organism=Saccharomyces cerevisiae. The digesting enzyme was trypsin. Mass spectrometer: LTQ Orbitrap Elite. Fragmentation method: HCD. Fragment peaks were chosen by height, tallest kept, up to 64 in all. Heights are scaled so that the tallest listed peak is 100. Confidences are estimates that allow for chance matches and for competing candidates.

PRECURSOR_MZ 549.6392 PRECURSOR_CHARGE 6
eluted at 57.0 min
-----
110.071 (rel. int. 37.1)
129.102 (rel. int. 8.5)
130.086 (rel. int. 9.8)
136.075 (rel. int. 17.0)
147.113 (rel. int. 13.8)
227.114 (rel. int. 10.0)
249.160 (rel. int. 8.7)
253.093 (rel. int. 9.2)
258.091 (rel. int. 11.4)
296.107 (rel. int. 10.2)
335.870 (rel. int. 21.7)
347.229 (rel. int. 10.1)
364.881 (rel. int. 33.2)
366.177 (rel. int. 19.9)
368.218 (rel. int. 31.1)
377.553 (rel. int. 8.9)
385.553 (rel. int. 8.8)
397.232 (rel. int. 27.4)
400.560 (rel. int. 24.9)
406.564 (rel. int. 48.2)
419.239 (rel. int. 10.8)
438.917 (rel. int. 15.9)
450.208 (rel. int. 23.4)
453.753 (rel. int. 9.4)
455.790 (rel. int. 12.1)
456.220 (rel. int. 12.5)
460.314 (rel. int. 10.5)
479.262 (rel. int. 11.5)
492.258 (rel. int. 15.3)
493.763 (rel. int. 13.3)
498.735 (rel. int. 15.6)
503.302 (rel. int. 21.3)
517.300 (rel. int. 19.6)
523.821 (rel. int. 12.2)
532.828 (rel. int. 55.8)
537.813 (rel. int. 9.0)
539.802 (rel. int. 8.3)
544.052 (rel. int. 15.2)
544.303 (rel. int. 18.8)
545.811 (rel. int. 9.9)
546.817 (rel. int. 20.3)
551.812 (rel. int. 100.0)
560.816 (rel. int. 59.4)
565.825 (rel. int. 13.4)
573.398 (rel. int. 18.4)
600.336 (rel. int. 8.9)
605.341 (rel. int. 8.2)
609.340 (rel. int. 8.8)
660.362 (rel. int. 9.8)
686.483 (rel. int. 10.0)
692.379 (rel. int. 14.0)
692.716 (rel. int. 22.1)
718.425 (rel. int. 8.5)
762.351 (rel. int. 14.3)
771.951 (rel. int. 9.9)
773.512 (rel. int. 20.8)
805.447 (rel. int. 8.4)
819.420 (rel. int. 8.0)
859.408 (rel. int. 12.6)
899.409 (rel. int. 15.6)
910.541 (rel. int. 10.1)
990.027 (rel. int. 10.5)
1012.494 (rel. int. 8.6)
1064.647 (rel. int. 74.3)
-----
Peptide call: SRPDRPKPVSPPC(cam)YIIDHIPGHSLLLSIK - very high
Mods: carbamidomethylation on C13
Chemical formula: C149H242N42O40S
Theoretical neutral mass: 3291.7914 Da
Error: +0.0 ppm
Cleavages seen: 17 of 28
Protein's organism: Saccharomyces cerevisiae
Order taken from the database: S1-D4, R5-K7, P8-V9, I16-I19, P20-G21, S27-I28
Matched peaks:
110.071,imm H
129.102,y(1)-H2O
130.086,y(1)-NH3
136.075,imm Y
147.113,y(1)
227.114,b(2)-NH3
253.093,int DH
258.091,int PC(cam)
347.229,y(3)
366.177,int IDH
406.564,b(11)³⁺
419.239,b(7)²⁺
438.917,b(12)³⁺
455.790,y(8)²⁺
456.220,b(4)
460.314,y(4)
479.262,int IIDH
492.258,b(13)³⁺
517.300,b(9)²⁺
523.821,y(10)-H2O²⁺
532.828,y(10)²⁺
551.812,b(10)-H2O²⁺
560.816,b(10)²⁺
573.398,y(5)
600.336,b(11)-H2O²⁺
605.341,int PGHSLL
609.340,b(11)²⁺
660.362,y(17)³⁺
686.483,y(6)
692.716,y(18)³⁺
762.351,int PC(cam)YIID
771.951,y(14)²⁺
773.512,y(7)
819.420,b(14)²⁺
1064.647,y(10)